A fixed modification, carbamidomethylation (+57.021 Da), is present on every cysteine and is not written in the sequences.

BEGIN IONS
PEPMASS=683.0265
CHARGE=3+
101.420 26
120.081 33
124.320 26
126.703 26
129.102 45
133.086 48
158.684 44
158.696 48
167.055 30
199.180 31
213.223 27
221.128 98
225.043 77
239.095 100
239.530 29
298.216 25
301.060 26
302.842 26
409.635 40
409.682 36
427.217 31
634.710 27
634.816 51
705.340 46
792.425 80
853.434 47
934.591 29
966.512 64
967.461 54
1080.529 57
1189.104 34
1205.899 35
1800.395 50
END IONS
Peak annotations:
- b(7)^2, 427.217
- b(7), 853.434
- y(16)^2, 966.512
Best candidate: DLLEREPRGEAHQEVLR, 60%
Measured neutral mass: 2046.058 Da

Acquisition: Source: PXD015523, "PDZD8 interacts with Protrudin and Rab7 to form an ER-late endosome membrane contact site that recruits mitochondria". Sample from Homo sapiens. Conditions of this sample: strain: HCT116; material: cells; treatment: DSP crosslinking; extract: immunoprecipitation, on-bead tryptic digest. The protein sample was treated with trypsin for digestion. Spectra from Q Exactive Plus. Note that fragments of known charge are reported as if singly charged.